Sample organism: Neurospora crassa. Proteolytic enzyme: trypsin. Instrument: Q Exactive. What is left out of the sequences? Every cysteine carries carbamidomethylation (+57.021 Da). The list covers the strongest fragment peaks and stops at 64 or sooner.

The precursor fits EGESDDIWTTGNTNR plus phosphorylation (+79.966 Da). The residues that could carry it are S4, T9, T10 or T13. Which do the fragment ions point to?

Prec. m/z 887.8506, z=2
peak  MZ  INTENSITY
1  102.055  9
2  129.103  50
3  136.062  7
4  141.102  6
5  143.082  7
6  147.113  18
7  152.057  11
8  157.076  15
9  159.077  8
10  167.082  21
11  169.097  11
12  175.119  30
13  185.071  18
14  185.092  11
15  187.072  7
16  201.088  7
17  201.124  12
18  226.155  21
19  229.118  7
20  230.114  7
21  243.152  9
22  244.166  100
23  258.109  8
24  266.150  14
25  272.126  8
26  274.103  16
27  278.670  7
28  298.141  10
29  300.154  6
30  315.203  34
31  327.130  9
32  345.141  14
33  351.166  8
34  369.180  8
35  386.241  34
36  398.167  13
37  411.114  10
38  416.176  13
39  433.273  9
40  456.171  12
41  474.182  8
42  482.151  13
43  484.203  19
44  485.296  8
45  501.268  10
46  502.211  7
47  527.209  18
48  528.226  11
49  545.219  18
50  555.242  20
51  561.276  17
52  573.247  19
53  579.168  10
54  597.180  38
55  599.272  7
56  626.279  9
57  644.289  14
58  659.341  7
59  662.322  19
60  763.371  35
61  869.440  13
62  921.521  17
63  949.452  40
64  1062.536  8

y_7 at 763.371, y_8 at 949.452 and y_9 at 1062.536 can be explained by S4 but not by T9. The modification must be on S4, not on T10, to fit y_6 at 662.322, y_7 at 763.371 and y_8 at 949.452. S4 accounts for y_6 at 662.322, y_7 at 763.371 and y_8 at 949.452, which T13 cannot do. The site is S4, that is, EGES(ph)DDIWTTGNTNR.

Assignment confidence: 0.99
Fragment matches:
102.055  a_1
159.077  a_2
175.119  y_1
187.072  b_2
561.276  y_5
662.322  y_6
763.371  y_7
949.452  y_8
1062.536  y_9